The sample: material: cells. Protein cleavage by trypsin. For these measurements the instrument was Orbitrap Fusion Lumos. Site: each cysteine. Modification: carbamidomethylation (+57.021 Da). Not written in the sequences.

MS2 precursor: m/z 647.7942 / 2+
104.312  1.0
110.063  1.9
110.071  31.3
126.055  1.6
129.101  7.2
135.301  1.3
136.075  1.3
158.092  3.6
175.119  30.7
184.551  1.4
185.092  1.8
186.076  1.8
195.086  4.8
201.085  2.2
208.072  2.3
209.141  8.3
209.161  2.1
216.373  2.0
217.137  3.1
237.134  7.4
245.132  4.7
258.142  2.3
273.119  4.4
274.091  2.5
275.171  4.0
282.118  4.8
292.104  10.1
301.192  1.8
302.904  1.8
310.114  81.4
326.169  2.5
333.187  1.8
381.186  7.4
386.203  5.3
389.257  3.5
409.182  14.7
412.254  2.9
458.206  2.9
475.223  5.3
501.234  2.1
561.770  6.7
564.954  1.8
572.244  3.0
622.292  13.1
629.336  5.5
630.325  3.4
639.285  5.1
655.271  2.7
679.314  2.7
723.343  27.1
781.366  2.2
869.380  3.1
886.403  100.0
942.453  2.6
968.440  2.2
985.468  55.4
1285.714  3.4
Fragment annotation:
y1 175.119
y4 475.223
y5 622.292
y6 723.343
y7 886.403
y8 985.468
y9(2+) 561.770
b3 310.114
b4 409.182
b5 572.244
y1-NH3 158.092
y2-NH3 273.119
y7-NH3 869.380
y8-NH3 968.440
b3-H2O 292.104
a3 282.118
a4 381.186
prec-NH3(2+) 639.285
internal GH 195.086
internal HV-CO 209.141
internal HV 237.134
Imm-H 110.071
Imm-Y 136.075
First choice: DGHVYTFGQDR
Probability correct: 0.99
Molecular formula: C56H79N17O19; Theoretical neutral mass: 1293.5738 Da; Error: +0.0 ppm; Intensity explained: 82%; Order taken from the database: D1-G2, G8-D10